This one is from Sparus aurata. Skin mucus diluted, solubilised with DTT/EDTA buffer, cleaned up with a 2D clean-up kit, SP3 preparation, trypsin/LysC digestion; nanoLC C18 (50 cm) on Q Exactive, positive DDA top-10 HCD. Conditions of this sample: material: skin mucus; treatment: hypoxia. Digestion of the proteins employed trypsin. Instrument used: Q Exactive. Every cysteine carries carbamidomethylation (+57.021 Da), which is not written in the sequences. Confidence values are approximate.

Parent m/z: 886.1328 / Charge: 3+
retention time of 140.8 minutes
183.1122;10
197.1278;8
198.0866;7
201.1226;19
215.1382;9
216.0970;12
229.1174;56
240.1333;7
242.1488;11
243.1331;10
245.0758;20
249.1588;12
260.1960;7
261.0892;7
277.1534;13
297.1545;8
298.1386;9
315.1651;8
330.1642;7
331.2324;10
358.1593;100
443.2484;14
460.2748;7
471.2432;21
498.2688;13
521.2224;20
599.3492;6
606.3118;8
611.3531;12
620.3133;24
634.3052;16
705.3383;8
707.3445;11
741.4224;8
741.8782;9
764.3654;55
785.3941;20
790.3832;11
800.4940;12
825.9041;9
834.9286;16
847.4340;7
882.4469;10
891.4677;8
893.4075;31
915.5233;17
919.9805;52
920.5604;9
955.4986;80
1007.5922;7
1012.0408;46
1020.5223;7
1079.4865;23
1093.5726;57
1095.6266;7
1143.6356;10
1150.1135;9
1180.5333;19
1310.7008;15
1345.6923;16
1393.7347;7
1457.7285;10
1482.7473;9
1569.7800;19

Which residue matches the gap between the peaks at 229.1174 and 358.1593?
Observed 129.0419, residue mass 129.0426, matched to glutamate (E).

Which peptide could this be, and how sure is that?
LDEIYIAGLVSHSDLDDRAIEALK
How sure: 99%

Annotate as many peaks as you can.
  358.1593 b3
  955.4986 y18++
  1093.5726 y20++
  229.1174 b2
  919.9805 y17++
  1012.0408 y19++
  471.2432 b4
  521.2224 int(DEIY)
  785.3941 y14++
  245.0758 int(DE)
  201.1226 a2
  1569.7800 y14
  915.5233 y8
  834.9286 y15++
  1345.6923 y12
  634.3052 b5
  443.2484 y4-NH3
  277.1534 int(IY)
  249.1588 int(IY-CO)
  800.4940 y7
  242.1488 int(IAG)
  331.2324 y3
  1143.6356 y10
  243.1331 int(EI)
  741.8782 y13++
  215.1382 int(EI-CO)
  1150.1135 y21++
  1482.7473 y13
  606.3118 a5
  891.4677 y16++
  330.1642 a3
  460.2748 y4
  260.1960 y2
Another precursor seems to contribute: MELGNLYSPEACLTWEGSPYQGR/3 at m/z 886.74, with b2 261.0892, y5 620.3133, y6 707.3445, y7 764.3654, y8 893.4075, y9 1079.4865, y10 1180.5333